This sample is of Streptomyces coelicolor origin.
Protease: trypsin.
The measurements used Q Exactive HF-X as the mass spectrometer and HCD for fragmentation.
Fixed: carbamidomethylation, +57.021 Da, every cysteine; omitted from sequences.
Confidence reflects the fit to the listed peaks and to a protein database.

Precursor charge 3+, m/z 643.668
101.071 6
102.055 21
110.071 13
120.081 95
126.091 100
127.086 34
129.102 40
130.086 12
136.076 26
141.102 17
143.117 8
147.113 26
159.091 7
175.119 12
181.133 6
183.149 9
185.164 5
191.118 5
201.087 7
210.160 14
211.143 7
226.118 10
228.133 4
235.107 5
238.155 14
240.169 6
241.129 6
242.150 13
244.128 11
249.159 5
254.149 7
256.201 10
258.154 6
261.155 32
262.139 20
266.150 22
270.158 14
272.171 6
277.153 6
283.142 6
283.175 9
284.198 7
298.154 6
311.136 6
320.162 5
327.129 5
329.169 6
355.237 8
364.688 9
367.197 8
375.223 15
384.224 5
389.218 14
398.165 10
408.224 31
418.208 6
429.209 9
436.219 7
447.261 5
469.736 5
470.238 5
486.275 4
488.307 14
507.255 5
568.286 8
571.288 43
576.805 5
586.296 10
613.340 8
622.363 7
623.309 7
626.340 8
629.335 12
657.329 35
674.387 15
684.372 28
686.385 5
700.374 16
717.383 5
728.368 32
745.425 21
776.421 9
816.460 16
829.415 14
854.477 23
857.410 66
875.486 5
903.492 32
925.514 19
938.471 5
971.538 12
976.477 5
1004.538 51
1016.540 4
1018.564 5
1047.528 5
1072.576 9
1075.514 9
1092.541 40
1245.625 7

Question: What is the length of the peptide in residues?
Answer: Residue count: 17.

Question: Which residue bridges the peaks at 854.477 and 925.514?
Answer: Here the gap is 71.037, a match for alanine (A) with its residue mass of 71.037.

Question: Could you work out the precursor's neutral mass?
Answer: The value is 1927.982 Da, the product of (m/z − 1.00728) and 3.

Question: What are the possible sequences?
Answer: TRPSGSAAEFAK(+42.01)IYFNK (prob. 99%)

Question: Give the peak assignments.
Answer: 147.113 = y1; 261.155 = y2; 408.224 = y3; 571.288 = y4; 684.372 = y5; 854.477 = y6; 925.514 = y7; 1072.576 = y8; 258.154 = b2; 586.296 = b6; 657.329 = b7; 329.169 = b7 2+; 728.368 = b8; 364.688 = b8 2+; 857.410 = b9; 429.209 = b9 2+; 1075.514 = b11; 1245.625 = b12; 623.309 = b12 2+; 129.102 = y1-H2O; 130.086 = y1-NH3; 244.128 = y2-NH3; 241.129 = b2-NH3; 568.286 = b6-H2O; 320.162 = b7-H2O 2+; 629.335 = a7; 700.374 = a8; 829.415 = a9; 1047.528 = a11; 355.237 = int. AK(+42.01)I; 389.218 = int. FAK(+42.01); 447.261 = int. K(+42.01)IY; 102.055 = immonium E; 120.081 = immonium F; 126.091 = immonium K(ac)-NH3; 136.076 = immonium Y; 143.117 = immonium K(ac)

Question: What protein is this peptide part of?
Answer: Metallo-beta-lactamase domain-containing protein (SCO6776, Q9X7X1), residues 24 to 40.

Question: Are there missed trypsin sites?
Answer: Zero missed sites.

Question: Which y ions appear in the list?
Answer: y1, y2, y3, y4, y5, y6, y7 and y8.

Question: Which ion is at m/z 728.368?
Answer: That's b8 at m/z 728.368, in other words the first 8 residues (TRPSGSAA), charge 1+.